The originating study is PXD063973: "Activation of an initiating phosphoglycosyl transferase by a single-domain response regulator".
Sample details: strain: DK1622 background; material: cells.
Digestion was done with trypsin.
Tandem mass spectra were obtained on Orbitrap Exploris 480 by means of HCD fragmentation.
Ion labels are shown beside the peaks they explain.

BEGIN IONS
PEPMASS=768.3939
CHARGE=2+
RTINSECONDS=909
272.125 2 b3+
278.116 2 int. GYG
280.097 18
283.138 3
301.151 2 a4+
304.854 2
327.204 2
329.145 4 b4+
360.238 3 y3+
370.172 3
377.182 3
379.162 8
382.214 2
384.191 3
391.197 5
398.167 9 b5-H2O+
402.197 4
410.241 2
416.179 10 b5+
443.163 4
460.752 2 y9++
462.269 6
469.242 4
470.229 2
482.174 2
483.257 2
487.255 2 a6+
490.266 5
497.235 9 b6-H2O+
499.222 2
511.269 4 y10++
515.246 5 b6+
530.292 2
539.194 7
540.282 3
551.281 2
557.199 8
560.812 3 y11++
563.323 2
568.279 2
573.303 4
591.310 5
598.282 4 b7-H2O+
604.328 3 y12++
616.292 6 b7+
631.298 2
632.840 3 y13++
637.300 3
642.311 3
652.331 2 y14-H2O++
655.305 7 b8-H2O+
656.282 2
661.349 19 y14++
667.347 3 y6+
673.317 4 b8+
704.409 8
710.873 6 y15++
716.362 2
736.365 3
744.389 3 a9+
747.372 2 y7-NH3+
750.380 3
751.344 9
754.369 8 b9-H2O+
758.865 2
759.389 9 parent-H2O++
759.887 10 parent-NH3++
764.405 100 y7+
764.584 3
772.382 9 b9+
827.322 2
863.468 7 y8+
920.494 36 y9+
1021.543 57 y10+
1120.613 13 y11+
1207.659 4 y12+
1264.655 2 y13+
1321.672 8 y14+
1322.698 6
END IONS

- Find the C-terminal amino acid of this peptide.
  Arginine [R].

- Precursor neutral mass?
  M = (m/z − 1.00728) × 2 = 1534.773 Da.

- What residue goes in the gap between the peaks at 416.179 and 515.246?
  Here the gap is 99.067, a match for valine (V) with its residue mass of 99.068.

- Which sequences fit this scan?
  DVGGSVTGVPSGYGKR (prob. 0.99)

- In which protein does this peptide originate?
  Iron-sulfur cluster-binding protein, Rieske family (MXAN_7381, Q1CVT5), residues 181 to 196.